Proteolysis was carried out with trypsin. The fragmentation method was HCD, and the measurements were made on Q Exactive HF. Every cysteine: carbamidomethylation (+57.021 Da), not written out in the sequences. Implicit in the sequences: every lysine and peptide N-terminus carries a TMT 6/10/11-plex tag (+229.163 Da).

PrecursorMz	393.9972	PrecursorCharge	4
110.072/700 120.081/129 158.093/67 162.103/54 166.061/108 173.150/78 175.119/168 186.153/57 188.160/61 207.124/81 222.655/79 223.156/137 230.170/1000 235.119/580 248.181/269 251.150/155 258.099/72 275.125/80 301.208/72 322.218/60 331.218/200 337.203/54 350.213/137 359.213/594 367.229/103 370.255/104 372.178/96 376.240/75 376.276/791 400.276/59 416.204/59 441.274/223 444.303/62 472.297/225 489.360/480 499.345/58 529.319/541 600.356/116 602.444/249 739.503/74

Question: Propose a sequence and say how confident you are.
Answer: EIGAPHHLLK 99%

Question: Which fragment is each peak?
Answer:
- 110.072: immonium H
- 207.124: internal-PH-CO
- 223.156: internal-HL-CO
- 230.170: tag ion
- 235.119: internal-PH
- 251.150: internal-HL
- 275.125: internal-HH
- 331.218: a1
- 359.213: b1
- 370.255: y4^2+
- 372.178: internal-PHH
- 376.276: y1
- 444.303: a2
- 472.297: b2
- 489.360: y2
- 529.319: b3
- 600.356: b4
- 602.444: y3
- 739.503: y4

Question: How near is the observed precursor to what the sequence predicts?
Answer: The theoretical m/z is 393.9961, which gives an error of +2.8 ppm.

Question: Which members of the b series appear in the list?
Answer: b1, b2, b3 and b4.

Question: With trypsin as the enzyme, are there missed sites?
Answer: No missed sites.